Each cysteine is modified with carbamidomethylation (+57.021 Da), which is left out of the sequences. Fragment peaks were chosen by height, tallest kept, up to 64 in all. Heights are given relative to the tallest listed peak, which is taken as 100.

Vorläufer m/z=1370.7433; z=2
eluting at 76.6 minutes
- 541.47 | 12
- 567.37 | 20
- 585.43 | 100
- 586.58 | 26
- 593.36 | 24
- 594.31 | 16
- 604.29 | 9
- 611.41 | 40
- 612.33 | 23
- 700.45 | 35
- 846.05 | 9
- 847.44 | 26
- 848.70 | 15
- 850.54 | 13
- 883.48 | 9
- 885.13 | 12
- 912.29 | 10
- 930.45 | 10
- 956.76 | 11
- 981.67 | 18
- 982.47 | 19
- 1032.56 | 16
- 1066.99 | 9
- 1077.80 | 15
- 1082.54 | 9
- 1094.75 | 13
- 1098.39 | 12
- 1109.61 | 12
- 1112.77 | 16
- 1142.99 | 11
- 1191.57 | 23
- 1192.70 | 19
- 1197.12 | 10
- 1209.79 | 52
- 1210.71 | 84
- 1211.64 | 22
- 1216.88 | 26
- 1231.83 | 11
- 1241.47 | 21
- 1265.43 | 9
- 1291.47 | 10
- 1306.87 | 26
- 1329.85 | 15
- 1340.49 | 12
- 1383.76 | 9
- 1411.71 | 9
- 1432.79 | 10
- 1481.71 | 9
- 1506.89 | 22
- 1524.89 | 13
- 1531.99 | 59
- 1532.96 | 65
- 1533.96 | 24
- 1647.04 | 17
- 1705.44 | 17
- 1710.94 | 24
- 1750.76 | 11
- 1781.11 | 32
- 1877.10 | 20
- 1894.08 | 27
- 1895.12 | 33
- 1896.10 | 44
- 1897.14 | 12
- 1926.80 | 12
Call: ELRPDGSILLDTTLGQAIFN[+0.9840]EVLPK
Match confidence: 0.90
Could also be: ELRPDGSILLDTTLGQ[+0.9840]AIFNEVLPK (0.05)
Mods: deamidation on N20
Molecular formula: C123H202N30O40
Mass error: +0.9 ppm
Backbone bonds with an ion: 10 of 24
Species: Cutibacterium granulosum
Residues whose order the peaks leave open: E1-D5, G6-L9, G15-A17, E21-K25
Peak annotations for the first candidate:
mz,ion
585.43,y5
700.45,y6
847.44,y7
1216.88,y11
1329.85,y12
1531.99,y14
1647.04,y15
611.41,b5
981.67,b9
1094.75,b10
1209.79,b11
1411.71,b13
1524.89,b14
1781.11,b17
1894.08,b18
567.37,y5-18
593.36,b5-18
850.54,b8-18
1077.80,b10-17
1191.57,b11-18
1506.89,b14-18
1877.10,b18-17
586.58,y5 isotope
1532.96,y14 isotope
1895.12,b18 isotope

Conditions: Biological source: Cutibacterium granulosum DSM 20700. Cleavage enzyme: trypsin. Instrument = Orbitrap Fusion Lumos; fragmentation = CID. Low-resolution MS/MS; allow 0.5 m/z on fragment masses.